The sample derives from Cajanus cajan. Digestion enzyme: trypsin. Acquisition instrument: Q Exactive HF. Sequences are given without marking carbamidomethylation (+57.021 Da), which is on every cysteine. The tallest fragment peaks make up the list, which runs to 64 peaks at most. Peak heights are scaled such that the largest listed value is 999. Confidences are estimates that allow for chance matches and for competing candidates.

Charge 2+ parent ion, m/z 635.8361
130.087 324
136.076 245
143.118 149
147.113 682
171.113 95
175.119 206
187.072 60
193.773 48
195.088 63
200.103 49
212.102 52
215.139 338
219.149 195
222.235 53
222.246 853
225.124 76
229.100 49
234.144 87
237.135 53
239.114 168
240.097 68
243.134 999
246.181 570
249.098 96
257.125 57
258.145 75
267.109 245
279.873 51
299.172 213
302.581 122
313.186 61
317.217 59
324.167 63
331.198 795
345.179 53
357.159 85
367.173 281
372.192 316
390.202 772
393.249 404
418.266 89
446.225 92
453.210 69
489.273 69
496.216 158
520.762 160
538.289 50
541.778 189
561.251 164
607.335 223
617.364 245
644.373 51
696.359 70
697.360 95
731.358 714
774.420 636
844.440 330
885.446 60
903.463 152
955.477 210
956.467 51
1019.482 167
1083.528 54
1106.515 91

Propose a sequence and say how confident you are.
VAQQLGLDDPSK
Est. probability: 0.99

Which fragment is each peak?
m/z 130.09: y_1-NH3
m/z 143.12: a_2
m/z 147.11: y_1
m/z 171.11: b_2
m/z 234.14: y_2
m/z 299.17: b_3
m/z 313.19: y_3-H2O
m/z 331.20: y_3
m/z 446.23: y_4
m/z 541.78: y_10-H2O 2+
m/z 561.25: y_5
m/z 731.36: y_7
m/z 844.44: y_8
m/z 955.48: y_9-NH3
m/z 1083.53: y_10-NH3

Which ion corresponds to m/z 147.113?
The ion y_1 accounts for m/z 147.113: the last residue (K), charge 1+.

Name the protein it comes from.
ubiquitinyl hydrolase 1 (KK1_042247, A0A151R298), residues 14 to 25.